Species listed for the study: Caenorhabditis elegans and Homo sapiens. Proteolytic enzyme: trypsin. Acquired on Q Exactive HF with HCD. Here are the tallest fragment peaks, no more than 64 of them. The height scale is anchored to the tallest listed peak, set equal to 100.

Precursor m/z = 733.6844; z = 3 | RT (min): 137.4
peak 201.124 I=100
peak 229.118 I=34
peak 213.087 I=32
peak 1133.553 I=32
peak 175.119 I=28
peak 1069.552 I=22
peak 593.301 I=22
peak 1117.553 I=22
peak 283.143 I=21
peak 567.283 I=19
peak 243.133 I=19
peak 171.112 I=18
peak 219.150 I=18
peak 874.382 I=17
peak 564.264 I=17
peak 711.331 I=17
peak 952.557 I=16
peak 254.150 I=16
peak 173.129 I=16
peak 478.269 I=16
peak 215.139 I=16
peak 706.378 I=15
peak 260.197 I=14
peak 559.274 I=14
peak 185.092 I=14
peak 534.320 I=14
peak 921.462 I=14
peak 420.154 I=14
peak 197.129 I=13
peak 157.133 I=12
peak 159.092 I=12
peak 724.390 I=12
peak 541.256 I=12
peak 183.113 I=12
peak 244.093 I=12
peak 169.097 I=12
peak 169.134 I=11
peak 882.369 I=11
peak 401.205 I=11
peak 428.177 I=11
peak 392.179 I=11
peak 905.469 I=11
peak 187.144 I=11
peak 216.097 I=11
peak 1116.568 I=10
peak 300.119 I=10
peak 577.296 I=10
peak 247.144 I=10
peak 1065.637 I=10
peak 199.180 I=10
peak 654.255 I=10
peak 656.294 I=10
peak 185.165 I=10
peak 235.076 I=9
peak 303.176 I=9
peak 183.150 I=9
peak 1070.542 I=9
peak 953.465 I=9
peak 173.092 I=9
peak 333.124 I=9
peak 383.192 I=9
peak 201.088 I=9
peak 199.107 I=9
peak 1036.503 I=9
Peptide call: DLYASM(ox)GQIAPDSQIDAM(ox)IK
P(correct): 99%
Modified residues: oxidation on M6 and oxidation on M18
Error: +3.6 ppm
Intensity explained: 37%
Bond coverage: 10 of 19
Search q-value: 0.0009
Order not shown by the fragments: D1-L2, A4-Q8, I9-A10, S13-Q14, A17-M18, I19-K20
Matched peaks: {"y2+": 260.197, "y4+": 478.269, "y5+": 593.301, "y6+": 706.378, "y8+": 921.462, "y9+": 1036.503, "y10+": 1133.553, "y10++": 567.283, "b2+": 229.118, "b3+": 392.179, "b8+": 882.369, "y10-CH4SO+": 1069.552, "a2+": 201.124, "internal PDS": 300.119, "internal M(ox)GQ": 333.124, "internal SM(ox)GQ": 420.154, "internal PDSQ": 428.177}